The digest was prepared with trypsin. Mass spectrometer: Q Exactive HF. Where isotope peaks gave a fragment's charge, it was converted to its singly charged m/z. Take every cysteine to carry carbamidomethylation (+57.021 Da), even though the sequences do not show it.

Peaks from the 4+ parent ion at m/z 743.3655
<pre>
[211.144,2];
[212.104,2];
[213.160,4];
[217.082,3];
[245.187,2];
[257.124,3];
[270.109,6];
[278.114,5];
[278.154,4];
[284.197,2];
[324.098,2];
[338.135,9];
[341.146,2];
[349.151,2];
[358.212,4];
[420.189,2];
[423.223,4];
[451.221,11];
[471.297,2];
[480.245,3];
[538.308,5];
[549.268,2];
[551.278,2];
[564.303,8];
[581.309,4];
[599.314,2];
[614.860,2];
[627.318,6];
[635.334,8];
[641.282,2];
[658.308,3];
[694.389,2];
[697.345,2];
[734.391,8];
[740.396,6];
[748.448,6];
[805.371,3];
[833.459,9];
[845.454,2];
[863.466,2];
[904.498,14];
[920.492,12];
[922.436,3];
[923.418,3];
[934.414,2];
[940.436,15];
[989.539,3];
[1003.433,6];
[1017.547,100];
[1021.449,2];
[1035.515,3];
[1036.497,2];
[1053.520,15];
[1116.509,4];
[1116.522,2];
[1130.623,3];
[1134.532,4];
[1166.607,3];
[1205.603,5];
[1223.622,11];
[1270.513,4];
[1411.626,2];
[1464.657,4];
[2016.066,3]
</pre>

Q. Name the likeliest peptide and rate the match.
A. VLSEDNFESLYNAAASEIPGS[Formyl]PIFIMK [0.90]

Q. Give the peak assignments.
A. 278.154 -> y2; 538.308 -> y4; 748.448 -> y6; 863.466 -> y7; 920.492 -> y8; 1017.547 -> y9; 1130.623 -> y10; 213.160 -> b2; 658.308 -> b6; 805.371 -> b7; 934.414 -> b8; 1021.449 -> b9; 1134.532 -> b10; 1411.626 -> b12; 845.454 -> y7-18; 1205.603 -> y22-17^2; 641.282 -> b6-17; 1003.433 -> b9-18; 1116.522 -> b10-18; 1464.657 -> b13-18; 211.144 -> int. IP; 217.082 -> int. SE; 257.124 -> int. NAA; 270.109 -> int. PGS[Formyl]; 278.114 -> int. YN; 349.151 -> int. YNA; 358.212 -> int. PIF; 420.189 -> int. YNAA; 471.297 -> int. PIFI; 480.245 -> int. PGS[Formyl]PI; 627.318 -> int. PGS[Formyl]PIF